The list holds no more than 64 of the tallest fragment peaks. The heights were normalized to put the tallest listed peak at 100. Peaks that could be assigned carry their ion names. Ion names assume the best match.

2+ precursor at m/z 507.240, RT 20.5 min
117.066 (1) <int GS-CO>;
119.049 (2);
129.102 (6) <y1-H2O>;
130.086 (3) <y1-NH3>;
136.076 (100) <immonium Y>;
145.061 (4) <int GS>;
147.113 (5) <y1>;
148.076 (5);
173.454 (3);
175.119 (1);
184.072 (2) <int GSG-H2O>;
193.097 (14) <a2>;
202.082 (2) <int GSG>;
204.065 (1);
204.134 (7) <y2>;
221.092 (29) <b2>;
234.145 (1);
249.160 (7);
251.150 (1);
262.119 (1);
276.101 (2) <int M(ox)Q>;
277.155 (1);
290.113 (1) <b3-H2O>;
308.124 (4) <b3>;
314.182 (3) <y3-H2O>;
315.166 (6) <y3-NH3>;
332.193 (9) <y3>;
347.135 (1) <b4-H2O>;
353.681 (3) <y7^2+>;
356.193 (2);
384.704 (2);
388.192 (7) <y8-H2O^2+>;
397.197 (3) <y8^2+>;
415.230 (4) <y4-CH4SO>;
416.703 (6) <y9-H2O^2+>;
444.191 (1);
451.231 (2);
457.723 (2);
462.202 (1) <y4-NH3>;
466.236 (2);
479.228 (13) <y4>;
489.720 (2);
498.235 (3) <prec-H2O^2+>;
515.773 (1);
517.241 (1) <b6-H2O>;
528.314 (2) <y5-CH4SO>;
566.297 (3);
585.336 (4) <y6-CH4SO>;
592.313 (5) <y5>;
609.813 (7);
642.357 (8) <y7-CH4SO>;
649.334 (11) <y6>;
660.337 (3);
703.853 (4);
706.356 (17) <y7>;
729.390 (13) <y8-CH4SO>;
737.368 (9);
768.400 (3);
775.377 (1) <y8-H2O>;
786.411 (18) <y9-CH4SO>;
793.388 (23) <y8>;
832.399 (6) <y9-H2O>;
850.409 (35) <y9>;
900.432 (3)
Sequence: YGSGGLM(ox)QGK
Confidence: secure
Other candidates: -
Mods: oxidation on M7
Formula: C42H68N12O15S
Calculated monoisotopic mass: 1012.4648 Da
Matched intensity: 85%
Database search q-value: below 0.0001
Organism: Sulfurospirillum multivorans
Residues the ladder does not order: none

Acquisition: The study covers Sulfurospirillum multivorans and Sulfurospirillum cavolei NBRC 109482. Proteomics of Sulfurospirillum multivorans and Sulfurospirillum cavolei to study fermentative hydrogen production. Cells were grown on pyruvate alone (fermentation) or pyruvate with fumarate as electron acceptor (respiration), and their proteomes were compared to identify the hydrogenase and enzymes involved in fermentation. Protease: trypsin. The spectra come from Orbitrap Fusion, and fragmentation was by HCD.